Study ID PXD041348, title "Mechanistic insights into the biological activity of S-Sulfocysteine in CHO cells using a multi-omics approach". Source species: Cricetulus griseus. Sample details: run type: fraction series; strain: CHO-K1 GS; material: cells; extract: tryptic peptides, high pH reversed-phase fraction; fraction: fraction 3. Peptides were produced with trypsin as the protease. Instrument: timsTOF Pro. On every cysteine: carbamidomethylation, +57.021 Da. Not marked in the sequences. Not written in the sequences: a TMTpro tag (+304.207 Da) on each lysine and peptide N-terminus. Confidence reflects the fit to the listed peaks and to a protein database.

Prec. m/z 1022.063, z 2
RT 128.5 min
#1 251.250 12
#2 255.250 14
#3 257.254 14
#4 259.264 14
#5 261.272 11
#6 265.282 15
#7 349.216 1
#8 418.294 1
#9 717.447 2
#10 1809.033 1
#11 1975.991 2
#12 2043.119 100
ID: LLADPTGAFGKETD (prob. 0.60); else something unlisted (prob. 0.40)
Measured neutral mass: 2042.111 Da
Identified fragments: 418.294 (b1), 717.447 (b4), 1809.033 (b12), 2043.119 (precursor)